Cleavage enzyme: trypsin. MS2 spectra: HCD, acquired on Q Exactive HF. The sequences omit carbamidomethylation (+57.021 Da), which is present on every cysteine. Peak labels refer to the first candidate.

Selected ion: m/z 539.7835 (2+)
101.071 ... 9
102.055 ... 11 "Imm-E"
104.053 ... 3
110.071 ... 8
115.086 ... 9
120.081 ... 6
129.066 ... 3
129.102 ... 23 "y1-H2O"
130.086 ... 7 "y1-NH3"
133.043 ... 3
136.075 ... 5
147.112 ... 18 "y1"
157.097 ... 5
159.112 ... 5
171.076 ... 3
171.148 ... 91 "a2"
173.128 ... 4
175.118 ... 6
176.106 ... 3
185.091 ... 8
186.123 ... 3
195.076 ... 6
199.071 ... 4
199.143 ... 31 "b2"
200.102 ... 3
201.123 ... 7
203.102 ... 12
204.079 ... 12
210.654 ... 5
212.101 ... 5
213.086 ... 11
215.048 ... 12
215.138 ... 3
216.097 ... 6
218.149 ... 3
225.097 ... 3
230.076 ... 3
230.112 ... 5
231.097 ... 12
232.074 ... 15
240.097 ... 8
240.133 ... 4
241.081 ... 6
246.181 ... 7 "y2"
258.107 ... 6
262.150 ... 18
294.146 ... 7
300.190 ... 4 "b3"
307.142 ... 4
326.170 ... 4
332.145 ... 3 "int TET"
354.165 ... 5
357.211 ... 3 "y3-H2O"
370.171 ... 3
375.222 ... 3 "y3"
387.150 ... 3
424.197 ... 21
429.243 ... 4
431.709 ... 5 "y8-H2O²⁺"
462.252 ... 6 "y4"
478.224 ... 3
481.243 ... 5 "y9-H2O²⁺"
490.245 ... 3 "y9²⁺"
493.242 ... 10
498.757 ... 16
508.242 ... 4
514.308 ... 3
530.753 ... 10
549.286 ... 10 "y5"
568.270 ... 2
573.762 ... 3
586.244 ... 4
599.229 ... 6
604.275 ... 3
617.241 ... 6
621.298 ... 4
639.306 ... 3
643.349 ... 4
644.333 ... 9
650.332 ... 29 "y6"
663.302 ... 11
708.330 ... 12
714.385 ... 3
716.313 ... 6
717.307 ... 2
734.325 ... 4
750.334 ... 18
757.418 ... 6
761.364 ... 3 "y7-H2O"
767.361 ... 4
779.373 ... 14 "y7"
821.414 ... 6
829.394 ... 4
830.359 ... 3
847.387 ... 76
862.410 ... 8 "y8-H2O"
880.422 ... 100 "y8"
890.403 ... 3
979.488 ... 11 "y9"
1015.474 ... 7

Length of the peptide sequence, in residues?
The peptide has 10 residues.

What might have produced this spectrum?
VVTETSSEVK
Reliability: 99%